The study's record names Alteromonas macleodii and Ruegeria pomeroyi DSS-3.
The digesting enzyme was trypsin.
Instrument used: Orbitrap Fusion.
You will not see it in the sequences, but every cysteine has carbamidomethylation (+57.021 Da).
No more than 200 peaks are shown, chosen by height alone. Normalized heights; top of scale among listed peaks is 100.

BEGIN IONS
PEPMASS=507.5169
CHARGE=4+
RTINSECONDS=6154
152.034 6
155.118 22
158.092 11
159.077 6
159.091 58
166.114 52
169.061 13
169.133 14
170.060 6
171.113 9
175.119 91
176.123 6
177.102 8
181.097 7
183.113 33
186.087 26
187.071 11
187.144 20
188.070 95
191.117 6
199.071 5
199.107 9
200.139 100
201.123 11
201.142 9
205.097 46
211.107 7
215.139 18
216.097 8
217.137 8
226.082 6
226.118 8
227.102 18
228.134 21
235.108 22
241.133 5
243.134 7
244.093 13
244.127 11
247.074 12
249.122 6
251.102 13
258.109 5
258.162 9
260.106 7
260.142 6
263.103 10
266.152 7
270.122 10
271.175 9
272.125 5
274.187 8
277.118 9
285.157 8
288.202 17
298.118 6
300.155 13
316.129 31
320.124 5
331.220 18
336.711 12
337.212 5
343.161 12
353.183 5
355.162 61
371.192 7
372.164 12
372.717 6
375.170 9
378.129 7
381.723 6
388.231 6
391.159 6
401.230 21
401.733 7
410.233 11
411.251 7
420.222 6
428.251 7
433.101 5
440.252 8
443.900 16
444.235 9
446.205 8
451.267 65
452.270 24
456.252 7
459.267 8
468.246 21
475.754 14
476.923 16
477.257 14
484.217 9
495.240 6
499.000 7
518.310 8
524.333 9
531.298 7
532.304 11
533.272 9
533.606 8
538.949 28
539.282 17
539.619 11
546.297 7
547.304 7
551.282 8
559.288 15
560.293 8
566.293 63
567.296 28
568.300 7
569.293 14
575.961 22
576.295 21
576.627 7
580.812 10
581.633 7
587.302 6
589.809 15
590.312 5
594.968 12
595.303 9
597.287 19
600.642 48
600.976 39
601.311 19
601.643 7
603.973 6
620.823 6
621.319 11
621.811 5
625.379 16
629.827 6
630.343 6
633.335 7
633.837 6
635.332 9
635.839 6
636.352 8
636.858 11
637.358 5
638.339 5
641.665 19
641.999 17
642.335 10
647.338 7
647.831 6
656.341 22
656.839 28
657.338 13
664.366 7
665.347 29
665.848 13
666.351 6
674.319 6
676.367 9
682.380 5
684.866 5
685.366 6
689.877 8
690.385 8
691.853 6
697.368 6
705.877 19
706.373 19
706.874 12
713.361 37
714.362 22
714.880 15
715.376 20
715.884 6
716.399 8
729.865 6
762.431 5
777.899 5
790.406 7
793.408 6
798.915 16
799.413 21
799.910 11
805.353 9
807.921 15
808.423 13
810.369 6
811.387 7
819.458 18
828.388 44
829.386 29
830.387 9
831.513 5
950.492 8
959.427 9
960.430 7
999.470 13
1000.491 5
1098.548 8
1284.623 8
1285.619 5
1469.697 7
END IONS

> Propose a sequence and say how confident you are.
NLGQWVAGERDEILDRR
Confidence: near certain

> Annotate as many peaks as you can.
{"158.092": "y1-NH3", "159.091": "immonium W", "166.114": "y2(2+)", "175.119": "y1", "176.123": "y1 13C", "200.139": "a2", "201.142": "a2 13C", "211.107": "b2-NH3", "228.134": "b2", "258.109": "AGE internal", "285.157": "b3", "331.220": "y2", "336.711": "y5(2+)", "337.212": "y5(2+) 13C", "372.164": "GQW internal", "401.230": "y6(2+)", "401.733": "y6(2+) 13C", "420.222": "y10(3+)", "443.900": "y11(3+)", "444.235": "y11(3+) 13C", "476.923": "y12(3+)", "477.257": "y12(3+) 13C", "538.949": "y13(3+)", "539.282": "y13(3+) 13C", "539.619": "y13(3+) 13C2", "581.633": "y14(3+)", "600.642": "y15(3+)", "600.976": "y15(3+) 13C", "601.311": "y15(3+) 13C2", "601.643": "y15(3+) 13C3", "620.823": "y10-H2O(2+)", "621.319": "y10-NH3(2+)", "629.827": "y10(2+)", "638.339": "y16(3+)", "656.341": "y11-H2O(2+)", "656.839": "y11-NH3(2+)", "657.338": "y11-NH3(2+) 13C", "665.347": "y11(2+)", "665.848": "y11(2+) 13C", "666.351": "y11(2+) 13C2", "705.877": "y12-H2O(2+)", "706.373": "y12-NH3(2+)", "706.874": "y12-NH3(2+) 13C", "714.880": "y12(2+)", "715.376": "y12(2+) 13C", "715.884": "y12(2+) 13C2", "798.915": "y13-H2O(2+)", "799.413": "y13-NH3(2+)", "799.910": "y13-NH3(2+) 13C", "807.921": "y13(2+)", "808.423": "y13(2+) 13C"}
Apparently also in the isolation window: MKDAIMDFDYLR, charge 3, m/z 506.58; its peaks: b2 260.142, y2 288.202, b3 375.170, b4 446.205, y3 451.267, b5 559.288, y4 566.293, y5 713.361, b7 805.353, y6 828.388, y7 959.427